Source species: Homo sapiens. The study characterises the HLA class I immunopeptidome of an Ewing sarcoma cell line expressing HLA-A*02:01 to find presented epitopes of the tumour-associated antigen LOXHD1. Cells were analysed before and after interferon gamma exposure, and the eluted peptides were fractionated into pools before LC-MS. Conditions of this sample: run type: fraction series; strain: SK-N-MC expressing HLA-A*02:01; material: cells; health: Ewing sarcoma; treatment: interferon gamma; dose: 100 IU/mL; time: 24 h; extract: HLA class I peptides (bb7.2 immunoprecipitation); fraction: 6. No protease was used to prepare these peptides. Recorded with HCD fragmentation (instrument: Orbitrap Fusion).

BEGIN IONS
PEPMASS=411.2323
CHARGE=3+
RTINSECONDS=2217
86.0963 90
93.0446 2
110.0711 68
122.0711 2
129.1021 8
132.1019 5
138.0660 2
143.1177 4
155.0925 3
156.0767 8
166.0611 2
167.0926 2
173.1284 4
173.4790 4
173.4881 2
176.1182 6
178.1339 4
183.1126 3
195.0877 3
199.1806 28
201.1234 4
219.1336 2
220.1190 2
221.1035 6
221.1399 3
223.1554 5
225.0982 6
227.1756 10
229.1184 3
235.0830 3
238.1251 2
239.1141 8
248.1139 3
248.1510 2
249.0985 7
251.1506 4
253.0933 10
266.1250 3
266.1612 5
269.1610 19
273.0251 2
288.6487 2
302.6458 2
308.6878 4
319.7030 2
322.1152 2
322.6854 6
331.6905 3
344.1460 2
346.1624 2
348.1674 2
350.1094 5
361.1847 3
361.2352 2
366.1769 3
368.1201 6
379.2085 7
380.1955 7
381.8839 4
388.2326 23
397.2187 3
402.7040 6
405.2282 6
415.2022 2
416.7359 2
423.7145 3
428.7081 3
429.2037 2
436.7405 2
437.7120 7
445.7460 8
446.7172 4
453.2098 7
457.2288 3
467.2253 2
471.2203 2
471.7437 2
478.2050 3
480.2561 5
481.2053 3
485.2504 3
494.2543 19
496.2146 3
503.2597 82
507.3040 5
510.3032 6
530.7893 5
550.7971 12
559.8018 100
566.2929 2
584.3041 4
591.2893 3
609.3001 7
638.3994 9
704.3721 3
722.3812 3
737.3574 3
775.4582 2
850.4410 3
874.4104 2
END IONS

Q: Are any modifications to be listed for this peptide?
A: No modification to report.

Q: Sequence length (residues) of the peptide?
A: The peptide has 10 residues.

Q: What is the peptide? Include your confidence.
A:
* ILDDHKIQHL, probability 0.99

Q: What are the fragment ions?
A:
132.1019	y1
269.1610	y2
397.2187	y3
510.3032	y4
638.3994	y5
319.7030	y5^2
775.4582	y6
388.2326	y6^2
445.7460	y7^2
503.2597	y8^2
559.8018	y9^2
227.1756	b2
457.2288	b4
722.3812	b6
550.7971	b9^2
251.1506	y2-H2O
379.2085	y3-H2O
380.1955	y3-NH3
436.7405	y7-H2O^2
494.2543	y8-H2O^2
704.3721	b6-H2O
199.1806	a2
405.2282	p-H2O^3
201.1234	internal LD-CO
225.0982	internal DH-CO
229.1184	internal LD
253.0933	internal DH
266.1250	internal QH
266.1612	internal HK
344.1460	internal LDD
368.1201	internal DDH
481.2053	internal LDDH
496.2146	internal DDHK
507.3040	internal HKIQ
86.0963	imm(L/I)
110.0711	imm(H)

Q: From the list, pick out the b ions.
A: b2, b4, b6 and b9.

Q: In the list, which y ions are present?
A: y1, y2, y3, y4, y5, y6, y7, y8 and y9.